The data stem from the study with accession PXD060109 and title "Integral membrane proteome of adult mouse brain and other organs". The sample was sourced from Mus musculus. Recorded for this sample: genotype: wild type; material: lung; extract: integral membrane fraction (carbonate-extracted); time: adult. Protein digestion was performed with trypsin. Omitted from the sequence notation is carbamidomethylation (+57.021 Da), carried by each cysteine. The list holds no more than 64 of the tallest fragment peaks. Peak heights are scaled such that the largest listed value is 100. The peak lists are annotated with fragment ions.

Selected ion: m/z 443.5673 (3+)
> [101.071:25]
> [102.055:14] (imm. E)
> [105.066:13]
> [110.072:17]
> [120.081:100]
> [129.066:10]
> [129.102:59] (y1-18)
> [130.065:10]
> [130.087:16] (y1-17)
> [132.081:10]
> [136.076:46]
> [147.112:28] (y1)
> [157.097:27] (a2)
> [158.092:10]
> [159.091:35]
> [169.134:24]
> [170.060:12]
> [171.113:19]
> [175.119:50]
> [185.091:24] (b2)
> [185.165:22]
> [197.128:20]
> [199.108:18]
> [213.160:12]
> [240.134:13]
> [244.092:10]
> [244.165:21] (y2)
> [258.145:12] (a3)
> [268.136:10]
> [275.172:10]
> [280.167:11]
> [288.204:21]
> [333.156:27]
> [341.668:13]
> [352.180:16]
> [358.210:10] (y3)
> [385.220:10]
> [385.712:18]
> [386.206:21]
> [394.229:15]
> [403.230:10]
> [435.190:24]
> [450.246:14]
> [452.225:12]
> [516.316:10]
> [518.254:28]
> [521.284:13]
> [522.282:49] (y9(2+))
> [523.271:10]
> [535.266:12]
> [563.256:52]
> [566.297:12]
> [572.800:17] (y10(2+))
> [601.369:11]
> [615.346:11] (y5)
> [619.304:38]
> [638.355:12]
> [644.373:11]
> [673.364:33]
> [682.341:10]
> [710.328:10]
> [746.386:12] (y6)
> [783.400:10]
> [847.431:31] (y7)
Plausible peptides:
#1 SPTPVTMEKNPK - 99%
Mods: none; Error: -0.4 ppm; Explained intensity: 25%; Cleavages seen: 8 of 11; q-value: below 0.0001; Precursor neutral mass: 1327.680 Da; Order taken from the database: S1-P2, P4-V5, E8-K9
Apparently also in the isolation window: YRDQFTDQQK/3 at m/z 443.55, with 275.172: y2 | 403.230: y3 | 518.254: y4 | 563.256: b4 | 619.304: y5 | 710.328: b5